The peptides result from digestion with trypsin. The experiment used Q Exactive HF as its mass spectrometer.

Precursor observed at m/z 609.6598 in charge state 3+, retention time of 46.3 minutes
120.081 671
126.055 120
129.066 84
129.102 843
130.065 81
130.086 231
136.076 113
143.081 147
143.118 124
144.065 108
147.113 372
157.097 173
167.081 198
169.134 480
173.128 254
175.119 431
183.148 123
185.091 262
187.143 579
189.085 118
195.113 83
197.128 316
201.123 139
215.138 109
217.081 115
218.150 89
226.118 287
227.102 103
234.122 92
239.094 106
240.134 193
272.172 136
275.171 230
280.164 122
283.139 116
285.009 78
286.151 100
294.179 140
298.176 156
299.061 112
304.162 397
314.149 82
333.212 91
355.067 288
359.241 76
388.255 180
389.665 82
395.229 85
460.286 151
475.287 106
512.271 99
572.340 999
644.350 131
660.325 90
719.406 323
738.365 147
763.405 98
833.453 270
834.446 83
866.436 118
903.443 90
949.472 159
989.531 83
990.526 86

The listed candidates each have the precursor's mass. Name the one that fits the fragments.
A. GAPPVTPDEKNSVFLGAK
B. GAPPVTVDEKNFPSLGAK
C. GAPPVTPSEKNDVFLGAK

B.

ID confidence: secure, 99%
Labelled peaks: y6 572.340, y1-H2O 129.102, imm F 120.081, y1 147.113, y7 719.406, b3 226.118, y8 833.453, y1-NH3 130.086, y3 275.171, y4 388.255, int(PVT) 298.176, int(PPV) 294.179, y2-NH3 201.123, int(PVT-H2O) 280.164, y5 475.287, int(PVTVD) 512.271, y2 218.150, int(PPVT) 395.229, b2 129.066